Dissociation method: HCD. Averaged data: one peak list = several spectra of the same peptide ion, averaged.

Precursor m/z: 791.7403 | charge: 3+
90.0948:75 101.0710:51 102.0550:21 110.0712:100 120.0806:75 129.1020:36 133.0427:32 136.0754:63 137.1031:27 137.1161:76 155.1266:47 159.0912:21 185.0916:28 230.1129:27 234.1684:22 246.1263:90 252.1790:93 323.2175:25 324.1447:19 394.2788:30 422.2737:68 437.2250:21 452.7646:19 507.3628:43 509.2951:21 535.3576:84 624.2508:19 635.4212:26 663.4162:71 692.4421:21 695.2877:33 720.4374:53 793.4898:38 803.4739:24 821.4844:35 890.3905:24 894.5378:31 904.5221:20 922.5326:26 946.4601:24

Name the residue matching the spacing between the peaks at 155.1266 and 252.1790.
For a gap of 97.0524, the match is proline (P), with residue mass 97.0528.

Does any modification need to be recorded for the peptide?
Yes, the peptide bears a heavy SILAC label on R1 and a heavy SILAC label on K21.

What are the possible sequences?
R[+10.0083]VGVLQGTTQETFGNEHWAPK[+8.0142]
P(correct): 0.99

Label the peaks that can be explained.
155.13 → y(1)
252.18 → y(2)
509.30 → y(4)
946.46 → y(8)
422.27 → b(4)
535.36 → b(5)
663.42 → b(6)
720.44 → b(7)
821.48 → b(8)
922.53 → b(9)
137.12 → y(1)-H2O
234.17 → y(2)-H2O
803.47 → b(8)-H2O
904.52 → b(9)-H2O
452.76 → b(9)-H2O++
394.28 → a(4)
507.36 → a(5)
635.42 → a(6)
692.44 → a(7)
793.49 → a(8)
894.54 → a(9)
230.11 → internal TQ
324.14 → internal HW
101.07 → Imm-Q
102.06 → Imm-E
110.07 → Imm-H
120.08 → Imm-F
159.09 → Imm-W

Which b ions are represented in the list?
b4, b5, b6, b7, b8 and b9.

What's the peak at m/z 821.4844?
That's b(8) at m/z 821.4844, in other words the first 8 residues (RVGVLQGT), charge 1+.